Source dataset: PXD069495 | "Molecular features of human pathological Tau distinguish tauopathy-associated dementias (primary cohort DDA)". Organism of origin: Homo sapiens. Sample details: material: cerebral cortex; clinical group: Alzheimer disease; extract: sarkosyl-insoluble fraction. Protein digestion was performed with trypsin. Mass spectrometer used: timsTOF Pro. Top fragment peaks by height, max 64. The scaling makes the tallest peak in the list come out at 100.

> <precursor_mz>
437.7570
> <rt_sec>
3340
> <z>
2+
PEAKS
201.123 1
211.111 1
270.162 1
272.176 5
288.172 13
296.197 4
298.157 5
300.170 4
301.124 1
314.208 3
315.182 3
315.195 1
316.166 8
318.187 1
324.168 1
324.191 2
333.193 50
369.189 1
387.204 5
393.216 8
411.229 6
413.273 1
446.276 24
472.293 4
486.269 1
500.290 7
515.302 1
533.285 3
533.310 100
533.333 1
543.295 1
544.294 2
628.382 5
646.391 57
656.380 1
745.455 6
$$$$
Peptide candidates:
#1 EVISLWK - very high
Monoisotopic mass: 873.4960 Da; Share of listed intensity explained: 85%; Termini: one end was not made by the enzyme
Interpreted peaks:
201.123 → a2
211.111 → b2-H2O
272.176 → int. LW-CO
300.170 → int. LW
314.208 → a3
315.182 → y5-NH3²⁺
316.166 → y2-NH3
324.191 → b3-H2O
333.193 → y2
387.204 → int. SLW
411.229 → b4-H2O
413.273 → int. VISL
446.276 → y3
500.290 → int. ISLW
515.302 → y4-H2O
533.310 → y4
628.382 → y5-H2O
646.391 → y5
745.455 → y6